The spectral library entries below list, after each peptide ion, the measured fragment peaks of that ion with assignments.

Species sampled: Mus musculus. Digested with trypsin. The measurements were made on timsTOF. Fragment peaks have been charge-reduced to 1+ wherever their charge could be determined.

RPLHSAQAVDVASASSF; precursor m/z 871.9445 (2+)
  120.081:12 (imm(F))
  126.055:7
  129.066:1
  129.102:18
  130.049:1
  130.065:2
  130.086:4
  131.081:2 (int(SA-CO))
  133.043:4
  136.062:10
  136.076:14
  138.055:9
  141.066:2 (int(SA-H2O))
  141.102:1
  143.118:8
  147.076:3 (int(SS-CO))
  147.113:6
  152.057:8
  157.097:1
  159.076:6 (int(SA))
  159.090:2
  166.086:8 (y1)
  168.066:4
  169.098:2
  175.071:3 (int(SS))
  175.119:8
  181.097:4
  185.092:4
  185.165:2
  187.108:2 (int(VD-CO))
  197.129:3
  199.108:3
  201.087:2
  201.124:2
  204.087:10
  207.112:1
  212.103:3 (int(ASA-H2O))
  215.102:2 (int(VD))
  215.139:4
  216.099:2
  226.118:2
  227.102:2
  228.099:2 (int(SAS-H2O))
  228.134:3
  230.113:1 (int(ASA))
  233.130:1
  235.108:2 (y2-H2O)
  240.098:3
  240.134:4
  241.082:2
  243.133:2
  246.107:2 (int(SAS))
  249.158:1
  253.119:7 (y2)
  274.092:3
  296.121:3
  303.213:6
  304.130:3
  312.049:6
  315.131:5
  330.060:3
  340.152:3 (y3)
  348.155:2
  355.159:2
  356.146:2
  367.247:2 (b3)
  381.211:2
  395.717:2
  418.134:2
  472.242:2
  480.217:1
  498.219:2 (y5)
  504.302:2 (b4)
  573.824:2
  597.275:2
  662.372:2 (b6)
  666.854:5 (b13++)
  678.860:1
  693.364:2 (b14-H2O++)
  702.375:1 (b14++)
  720.337:3
  734.343:20
  736.884:3 (b15-H2O++)
  780.402:1 (b16-H2O++)
  790.438:1 (b7)
  809.869:1
  818.884:3
  827.364:5
  834.034:2
  853.413:2
  861.468:15 (b8)
  960.538:12 (b9)
  979.450:6
  1032.488:1
  1064.498:4 (y11-NH3)
  1075.566:100 (b10)
  1126.529:2
  1174.632:41 (b11)
  1245.672:33 (b12)
  1314.690:25 (b13-H2O)
Match probability: 99%